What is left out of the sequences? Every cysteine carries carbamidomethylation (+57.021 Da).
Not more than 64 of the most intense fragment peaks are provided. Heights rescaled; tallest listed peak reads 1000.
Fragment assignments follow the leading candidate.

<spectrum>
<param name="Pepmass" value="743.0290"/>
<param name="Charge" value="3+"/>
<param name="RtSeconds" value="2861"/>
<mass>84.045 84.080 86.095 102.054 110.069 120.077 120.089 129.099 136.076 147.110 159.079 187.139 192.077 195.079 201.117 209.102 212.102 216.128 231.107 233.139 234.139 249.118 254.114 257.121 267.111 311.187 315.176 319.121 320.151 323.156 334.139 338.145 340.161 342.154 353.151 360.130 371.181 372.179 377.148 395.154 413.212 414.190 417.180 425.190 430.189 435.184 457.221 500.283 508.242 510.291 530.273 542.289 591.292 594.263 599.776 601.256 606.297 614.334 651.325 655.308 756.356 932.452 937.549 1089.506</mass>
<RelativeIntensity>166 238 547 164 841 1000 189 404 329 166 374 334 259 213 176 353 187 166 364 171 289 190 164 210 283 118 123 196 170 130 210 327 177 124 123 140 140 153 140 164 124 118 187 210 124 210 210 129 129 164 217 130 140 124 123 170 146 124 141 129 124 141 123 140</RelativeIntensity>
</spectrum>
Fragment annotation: 84.045 imm(E-H2O), 84.080 imm(K-NH3), 86.095 imm(L/I), 102.054 imm(E), 110.069 imm(H), 120.077 imm(F), 129.099 y1-H2O+, 147.110 y1+, 159.079 a2+, 216.128 y2-H2O+, 234.139 y2+, 320.151 internal-AFT, 334.139 b3+, 338.145 internal-AHE, 342.154 internal-FGH, 371.181 y6++, 417.180 b4-H2O+, 435.184 b4+, 508.242 internal-IHQE, 530.273 b5-H2O+, 756.356 b7+, 1089.506 b10+
Leading candidate: DAFTIAHEFGHM[Oxidation]IHQELSK (prob. 0.90)
PTMs: oxidation on M12 | Precursor error: +5.6 ppm | Backbone bonds with an ion: 7 of 18 | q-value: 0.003 | Residues the ladder does not order: D1-F3, I5-H7, E8-G10, H11-I13, H14-L17

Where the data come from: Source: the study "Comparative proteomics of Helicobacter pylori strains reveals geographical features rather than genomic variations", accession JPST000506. Protease: trypsin.